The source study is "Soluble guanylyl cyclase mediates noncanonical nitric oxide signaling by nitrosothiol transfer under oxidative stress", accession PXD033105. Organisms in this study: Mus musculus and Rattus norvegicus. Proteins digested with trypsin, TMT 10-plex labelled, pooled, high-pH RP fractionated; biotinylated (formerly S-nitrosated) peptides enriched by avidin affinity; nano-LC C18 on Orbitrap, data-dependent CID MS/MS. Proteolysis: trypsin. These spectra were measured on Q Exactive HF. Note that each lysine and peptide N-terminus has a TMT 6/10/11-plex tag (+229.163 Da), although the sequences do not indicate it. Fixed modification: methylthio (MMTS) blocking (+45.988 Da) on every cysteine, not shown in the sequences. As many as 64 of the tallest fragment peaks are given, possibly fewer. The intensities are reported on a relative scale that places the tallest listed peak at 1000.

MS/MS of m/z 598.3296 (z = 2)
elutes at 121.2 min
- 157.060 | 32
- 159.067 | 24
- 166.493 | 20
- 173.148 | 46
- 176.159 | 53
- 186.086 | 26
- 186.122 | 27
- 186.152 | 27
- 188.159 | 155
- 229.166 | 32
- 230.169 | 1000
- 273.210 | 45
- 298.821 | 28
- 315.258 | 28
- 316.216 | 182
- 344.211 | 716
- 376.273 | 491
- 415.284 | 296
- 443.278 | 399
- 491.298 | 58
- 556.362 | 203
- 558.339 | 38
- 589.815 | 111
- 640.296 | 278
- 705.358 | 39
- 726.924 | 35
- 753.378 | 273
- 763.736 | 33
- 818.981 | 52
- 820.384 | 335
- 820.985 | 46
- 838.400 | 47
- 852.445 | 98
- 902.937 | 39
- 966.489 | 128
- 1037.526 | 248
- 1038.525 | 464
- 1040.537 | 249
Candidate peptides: {"AAALCDK": "95%"}
Molecular formula: C45[13C]8H92N10[15N]2O14S2 | Calculated mass: 1194.6506 Da | Precursor error: -5.0 ppm | Bond coverage: 4 of 6 | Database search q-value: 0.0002 | Precursor neutral mass: 1194.645 Da
Interpreted peaks: y1 +K (376.273), y2 +D (491.298), y3 +C (640.296), y4 +L (753.378), b3 +AAA (443.278), b4 +L (556.362), b5 +C (705.358), b6 +D (820.384), a1 (273.210), a3 (415.284), precursor-NH3²⁺ (589.815), tag ion (230.169)